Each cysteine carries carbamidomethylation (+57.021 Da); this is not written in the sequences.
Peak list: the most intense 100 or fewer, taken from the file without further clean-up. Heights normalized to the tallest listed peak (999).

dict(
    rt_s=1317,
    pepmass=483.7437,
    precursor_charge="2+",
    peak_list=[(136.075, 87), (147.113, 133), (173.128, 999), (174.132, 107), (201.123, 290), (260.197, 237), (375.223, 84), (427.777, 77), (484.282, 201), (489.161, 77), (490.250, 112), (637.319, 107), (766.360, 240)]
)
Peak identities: 147.113 is y1 | 173.128 is a2 | 174.132 is a2 iso1 | 201.123 is b2 | 260.197 is y2 | 375.223 is y3 | 490.250 is y4 | 637.319 is y5 | 766.360 is y6
Peptide: SLEFDDIK
Probability correct: 99%
Alternative assignments: nothing close
Modified residues: none
Molecular formula: C43H67N9O16
Monoisotopic mass: 965.4706 Da
Precursor error: +2.3 ppm
Bond coverage: 6 of 7
Order not fixed by the main ion series: S1-L2

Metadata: Metaproteomic analysis of biological traces recovered from historical garments to identify proteins from humans, microbes and other organisms. Thirteen textile samples were analysed. Sample conditions: material: biological traces on historical clothing; extract: SDS-PAGE single band, trypsin digest. The proteins underwent trypsin digestion. Acquired on Orbitrap Astral.